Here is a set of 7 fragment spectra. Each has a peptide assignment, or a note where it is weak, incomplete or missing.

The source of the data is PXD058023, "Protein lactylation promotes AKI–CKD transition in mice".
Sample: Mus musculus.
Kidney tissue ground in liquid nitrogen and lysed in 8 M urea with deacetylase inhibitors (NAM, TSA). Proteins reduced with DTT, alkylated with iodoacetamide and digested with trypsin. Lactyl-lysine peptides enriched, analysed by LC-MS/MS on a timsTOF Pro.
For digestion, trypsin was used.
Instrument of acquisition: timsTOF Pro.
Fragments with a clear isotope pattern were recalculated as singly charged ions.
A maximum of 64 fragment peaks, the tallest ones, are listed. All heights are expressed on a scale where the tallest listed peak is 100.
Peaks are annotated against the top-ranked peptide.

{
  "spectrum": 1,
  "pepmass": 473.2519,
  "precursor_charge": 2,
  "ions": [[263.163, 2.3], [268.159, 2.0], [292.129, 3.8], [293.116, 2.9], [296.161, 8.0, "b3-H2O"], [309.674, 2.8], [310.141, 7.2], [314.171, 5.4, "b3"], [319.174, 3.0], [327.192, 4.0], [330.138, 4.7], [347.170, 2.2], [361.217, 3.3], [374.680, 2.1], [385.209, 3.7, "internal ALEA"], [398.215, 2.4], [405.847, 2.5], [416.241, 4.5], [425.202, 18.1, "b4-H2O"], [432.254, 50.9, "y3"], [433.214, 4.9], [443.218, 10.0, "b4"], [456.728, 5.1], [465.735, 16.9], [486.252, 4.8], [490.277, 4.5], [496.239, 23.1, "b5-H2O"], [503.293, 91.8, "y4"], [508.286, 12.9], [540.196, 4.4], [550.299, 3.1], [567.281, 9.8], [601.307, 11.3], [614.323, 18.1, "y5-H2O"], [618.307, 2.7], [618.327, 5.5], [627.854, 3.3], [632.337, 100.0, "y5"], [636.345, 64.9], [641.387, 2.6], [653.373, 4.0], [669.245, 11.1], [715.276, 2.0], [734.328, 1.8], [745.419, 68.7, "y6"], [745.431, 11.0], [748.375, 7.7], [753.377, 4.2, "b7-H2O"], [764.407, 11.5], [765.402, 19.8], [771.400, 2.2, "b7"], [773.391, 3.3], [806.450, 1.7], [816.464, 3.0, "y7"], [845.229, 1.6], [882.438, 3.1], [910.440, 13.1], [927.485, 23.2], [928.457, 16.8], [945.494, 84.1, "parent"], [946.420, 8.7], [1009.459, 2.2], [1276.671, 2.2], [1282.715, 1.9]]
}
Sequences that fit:
1) EALEAKER, low
2) EALEAAK[Carboxymethyl]R, very low

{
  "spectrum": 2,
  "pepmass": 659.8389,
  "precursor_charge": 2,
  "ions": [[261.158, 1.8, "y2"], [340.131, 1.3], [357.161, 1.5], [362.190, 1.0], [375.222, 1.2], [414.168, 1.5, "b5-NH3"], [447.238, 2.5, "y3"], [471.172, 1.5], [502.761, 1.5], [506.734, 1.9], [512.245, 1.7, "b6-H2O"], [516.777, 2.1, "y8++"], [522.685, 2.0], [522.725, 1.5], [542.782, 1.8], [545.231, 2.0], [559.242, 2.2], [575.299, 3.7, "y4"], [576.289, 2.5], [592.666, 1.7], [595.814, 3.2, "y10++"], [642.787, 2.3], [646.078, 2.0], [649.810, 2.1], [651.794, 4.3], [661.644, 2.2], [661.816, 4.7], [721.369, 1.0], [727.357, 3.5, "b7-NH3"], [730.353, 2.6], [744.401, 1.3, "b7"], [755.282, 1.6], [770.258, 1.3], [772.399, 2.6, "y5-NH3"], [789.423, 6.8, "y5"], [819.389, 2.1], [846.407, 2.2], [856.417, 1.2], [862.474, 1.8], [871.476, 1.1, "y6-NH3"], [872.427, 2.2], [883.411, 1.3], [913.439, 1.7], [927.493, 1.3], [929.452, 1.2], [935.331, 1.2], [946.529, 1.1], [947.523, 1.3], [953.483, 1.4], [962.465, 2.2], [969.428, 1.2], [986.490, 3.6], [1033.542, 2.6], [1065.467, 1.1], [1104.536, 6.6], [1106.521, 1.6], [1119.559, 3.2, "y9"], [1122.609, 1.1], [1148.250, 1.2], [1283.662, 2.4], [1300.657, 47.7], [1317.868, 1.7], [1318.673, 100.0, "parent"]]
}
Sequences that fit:
1) QASSGVK[hydroxyisobutyryl]QWNK, low

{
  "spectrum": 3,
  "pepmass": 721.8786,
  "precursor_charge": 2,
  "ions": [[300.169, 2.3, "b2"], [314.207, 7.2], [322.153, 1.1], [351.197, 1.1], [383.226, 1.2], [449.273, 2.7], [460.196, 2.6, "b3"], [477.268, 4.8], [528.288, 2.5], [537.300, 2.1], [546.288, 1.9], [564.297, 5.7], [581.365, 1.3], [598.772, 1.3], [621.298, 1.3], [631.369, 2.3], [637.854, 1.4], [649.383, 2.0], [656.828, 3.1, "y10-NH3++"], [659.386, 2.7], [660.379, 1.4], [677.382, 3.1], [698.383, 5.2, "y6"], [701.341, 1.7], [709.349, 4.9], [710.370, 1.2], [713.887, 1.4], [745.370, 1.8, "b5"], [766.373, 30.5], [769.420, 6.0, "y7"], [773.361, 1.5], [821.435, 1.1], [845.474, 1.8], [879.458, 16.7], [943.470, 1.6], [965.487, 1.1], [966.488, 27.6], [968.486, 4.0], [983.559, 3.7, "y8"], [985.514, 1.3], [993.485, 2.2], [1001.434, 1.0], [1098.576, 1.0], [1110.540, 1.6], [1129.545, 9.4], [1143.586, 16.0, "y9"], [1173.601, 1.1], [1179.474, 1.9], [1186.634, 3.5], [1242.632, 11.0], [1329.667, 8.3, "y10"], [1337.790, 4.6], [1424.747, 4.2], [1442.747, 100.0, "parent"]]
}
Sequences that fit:
1) LWC[Carbamidomethyl]K[hydroxyisobutyryl]AIFAGYK, low

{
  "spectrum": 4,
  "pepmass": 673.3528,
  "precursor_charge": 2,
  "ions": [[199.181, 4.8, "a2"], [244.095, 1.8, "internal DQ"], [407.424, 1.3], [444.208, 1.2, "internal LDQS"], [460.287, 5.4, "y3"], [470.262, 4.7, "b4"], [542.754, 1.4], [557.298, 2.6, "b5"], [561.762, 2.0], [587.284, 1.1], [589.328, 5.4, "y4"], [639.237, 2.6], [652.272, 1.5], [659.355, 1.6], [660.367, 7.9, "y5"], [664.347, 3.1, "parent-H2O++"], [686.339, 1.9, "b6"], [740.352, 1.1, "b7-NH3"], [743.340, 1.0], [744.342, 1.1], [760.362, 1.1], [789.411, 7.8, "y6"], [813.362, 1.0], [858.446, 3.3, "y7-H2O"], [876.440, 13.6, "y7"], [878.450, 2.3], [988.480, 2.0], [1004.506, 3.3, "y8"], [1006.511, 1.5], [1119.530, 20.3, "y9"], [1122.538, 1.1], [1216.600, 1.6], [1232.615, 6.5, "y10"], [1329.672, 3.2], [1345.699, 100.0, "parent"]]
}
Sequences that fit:
1) ILDQSEAEK[hydroxyisobutyryl]AR, high
Chemical formula: C56H96N16O22

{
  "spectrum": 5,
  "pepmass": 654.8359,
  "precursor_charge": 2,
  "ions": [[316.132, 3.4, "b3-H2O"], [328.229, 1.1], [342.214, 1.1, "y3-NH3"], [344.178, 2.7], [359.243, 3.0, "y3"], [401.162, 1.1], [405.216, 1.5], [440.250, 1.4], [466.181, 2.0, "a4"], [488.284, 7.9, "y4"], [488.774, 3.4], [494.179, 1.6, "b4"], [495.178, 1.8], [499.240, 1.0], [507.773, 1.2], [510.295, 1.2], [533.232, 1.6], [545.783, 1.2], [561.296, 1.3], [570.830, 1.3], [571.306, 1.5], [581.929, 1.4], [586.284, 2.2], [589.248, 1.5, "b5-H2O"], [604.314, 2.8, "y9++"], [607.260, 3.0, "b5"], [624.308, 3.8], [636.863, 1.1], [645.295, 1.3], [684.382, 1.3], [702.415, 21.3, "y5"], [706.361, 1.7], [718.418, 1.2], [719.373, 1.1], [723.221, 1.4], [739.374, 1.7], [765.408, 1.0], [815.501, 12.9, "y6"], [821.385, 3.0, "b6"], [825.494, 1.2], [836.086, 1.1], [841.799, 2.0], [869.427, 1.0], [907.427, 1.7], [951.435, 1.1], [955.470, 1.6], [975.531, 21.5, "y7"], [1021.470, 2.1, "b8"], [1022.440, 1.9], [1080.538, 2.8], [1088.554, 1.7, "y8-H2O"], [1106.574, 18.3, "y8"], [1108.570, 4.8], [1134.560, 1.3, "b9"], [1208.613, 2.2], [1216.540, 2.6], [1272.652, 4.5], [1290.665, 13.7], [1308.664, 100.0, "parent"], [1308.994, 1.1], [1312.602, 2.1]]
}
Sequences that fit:
1) TTMC[Carbamidomethyl]IK[hydroxyisobutyryl]EALR, high
Chemical formula: C54H97N15O18S2

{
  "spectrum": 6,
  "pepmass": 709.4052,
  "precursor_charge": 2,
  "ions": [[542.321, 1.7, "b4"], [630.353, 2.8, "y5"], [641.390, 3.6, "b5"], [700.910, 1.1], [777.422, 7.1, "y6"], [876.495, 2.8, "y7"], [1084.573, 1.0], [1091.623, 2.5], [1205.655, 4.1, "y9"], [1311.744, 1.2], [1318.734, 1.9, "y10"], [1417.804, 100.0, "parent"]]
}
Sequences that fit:
1) VLDK[hydroxyisobutyryl]VFKPETR, high
Chemical formula: C65H108N16O19

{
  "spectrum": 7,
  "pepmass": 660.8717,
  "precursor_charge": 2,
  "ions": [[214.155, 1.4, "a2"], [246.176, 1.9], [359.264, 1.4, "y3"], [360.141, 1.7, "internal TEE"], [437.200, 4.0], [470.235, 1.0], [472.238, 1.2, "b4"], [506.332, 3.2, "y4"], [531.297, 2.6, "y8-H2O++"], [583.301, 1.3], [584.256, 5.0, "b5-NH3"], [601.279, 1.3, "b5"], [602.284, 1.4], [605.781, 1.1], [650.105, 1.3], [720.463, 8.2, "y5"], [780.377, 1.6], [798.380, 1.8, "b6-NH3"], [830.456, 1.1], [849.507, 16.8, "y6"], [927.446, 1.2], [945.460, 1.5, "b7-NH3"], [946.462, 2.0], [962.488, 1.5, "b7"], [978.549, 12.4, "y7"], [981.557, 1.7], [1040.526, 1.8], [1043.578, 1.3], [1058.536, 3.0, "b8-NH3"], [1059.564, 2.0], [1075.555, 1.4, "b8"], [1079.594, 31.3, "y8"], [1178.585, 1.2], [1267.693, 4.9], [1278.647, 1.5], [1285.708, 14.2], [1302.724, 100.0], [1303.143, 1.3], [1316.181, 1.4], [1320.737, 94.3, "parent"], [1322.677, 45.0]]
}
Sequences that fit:
1) QLTEEK[hydroxyisobutyryl]FIVK, high
Chemical formula: C61H101N13O19